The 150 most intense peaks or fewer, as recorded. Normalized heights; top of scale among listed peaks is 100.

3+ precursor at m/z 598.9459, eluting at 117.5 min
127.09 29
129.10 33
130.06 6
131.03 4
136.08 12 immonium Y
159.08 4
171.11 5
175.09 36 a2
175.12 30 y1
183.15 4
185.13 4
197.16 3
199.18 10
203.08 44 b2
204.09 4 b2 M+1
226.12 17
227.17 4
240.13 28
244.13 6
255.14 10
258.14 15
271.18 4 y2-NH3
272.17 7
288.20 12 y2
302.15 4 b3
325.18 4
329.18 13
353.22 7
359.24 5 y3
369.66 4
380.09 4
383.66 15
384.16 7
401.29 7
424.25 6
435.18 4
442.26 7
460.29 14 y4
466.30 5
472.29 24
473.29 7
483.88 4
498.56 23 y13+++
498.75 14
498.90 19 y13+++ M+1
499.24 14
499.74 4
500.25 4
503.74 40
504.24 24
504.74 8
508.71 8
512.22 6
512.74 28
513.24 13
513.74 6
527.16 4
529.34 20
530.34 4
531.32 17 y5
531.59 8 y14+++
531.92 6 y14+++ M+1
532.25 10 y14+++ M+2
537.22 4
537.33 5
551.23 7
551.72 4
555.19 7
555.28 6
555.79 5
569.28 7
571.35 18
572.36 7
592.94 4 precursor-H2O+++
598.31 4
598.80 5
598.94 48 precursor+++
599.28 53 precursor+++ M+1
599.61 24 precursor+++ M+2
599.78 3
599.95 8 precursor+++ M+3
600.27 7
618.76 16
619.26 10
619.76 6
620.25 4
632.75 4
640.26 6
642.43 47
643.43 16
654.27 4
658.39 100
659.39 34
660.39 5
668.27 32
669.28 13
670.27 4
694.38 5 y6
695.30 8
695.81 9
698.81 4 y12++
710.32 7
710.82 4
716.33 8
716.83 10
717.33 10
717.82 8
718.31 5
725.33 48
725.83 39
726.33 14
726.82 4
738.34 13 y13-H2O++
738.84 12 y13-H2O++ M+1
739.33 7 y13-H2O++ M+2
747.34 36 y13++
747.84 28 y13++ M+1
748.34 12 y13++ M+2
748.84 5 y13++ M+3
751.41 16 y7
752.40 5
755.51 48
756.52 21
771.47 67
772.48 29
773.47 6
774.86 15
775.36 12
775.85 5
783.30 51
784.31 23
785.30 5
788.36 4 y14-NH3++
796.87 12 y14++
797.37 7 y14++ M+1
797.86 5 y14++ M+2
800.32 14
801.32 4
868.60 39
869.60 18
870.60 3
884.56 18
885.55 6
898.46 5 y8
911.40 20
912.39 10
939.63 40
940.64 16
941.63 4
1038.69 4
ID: AMVPLSEMFGYATALR with a calcium ion in place of two protons (+37.947 Da); the site is not settled (0.90)

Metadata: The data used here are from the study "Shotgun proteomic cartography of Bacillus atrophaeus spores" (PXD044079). Organism(s): Bacillus atrophaeus ATCC 9372. Recorded for this sample: strain: ATCC 9372; material: spores; extract: SDS-PAGE single band, trypsin digest. Protease for the digest: trypsin. The measurements were made on Q Exactive HF.